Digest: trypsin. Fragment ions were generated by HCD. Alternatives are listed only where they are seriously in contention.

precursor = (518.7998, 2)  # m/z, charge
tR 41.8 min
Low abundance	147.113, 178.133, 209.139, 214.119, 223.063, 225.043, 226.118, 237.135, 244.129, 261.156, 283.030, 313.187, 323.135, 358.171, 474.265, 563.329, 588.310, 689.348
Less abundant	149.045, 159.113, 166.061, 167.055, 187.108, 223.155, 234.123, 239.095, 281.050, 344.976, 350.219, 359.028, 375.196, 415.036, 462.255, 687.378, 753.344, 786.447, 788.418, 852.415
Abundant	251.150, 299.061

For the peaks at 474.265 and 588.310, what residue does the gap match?
Subtraction gives 114.045, which matches the residue mass of asparagine (N) (114.043).

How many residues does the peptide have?
A total of 9 residues.

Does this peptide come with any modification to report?
No modifications to list.

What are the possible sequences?
IHVVNVNNK
Probability: 99%

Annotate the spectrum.
147.113 is y1; 223.155 is a2; 244.129 is y2-NH3; 251.150 is b2; 261.156 is y2; 313.187 is VVN internal; 350.219 is b3; 358.171 is y3-NH3; 375.196 is y3; 462.255 is y8++; 474.265 is y4; 563.329 is b5; 588.310 is y5; 687.378 is y6; 786.447 is y7

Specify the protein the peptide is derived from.
EfeO-type cupredoxin-like domain-containing protein (B9G79_14545, A0A1Z3NDI5, Bdellovibrio bacteriovorus), residues 79 to 87.

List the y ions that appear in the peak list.
y1, y2, y3, y4, y5, y6, y7 and y8.

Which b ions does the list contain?
b2, b3 and b5.

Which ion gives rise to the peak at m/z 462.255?
The ion observed at m/z 462.255 is y8++. It represents the last 8 residues (HVVNVNNK), charge 2+.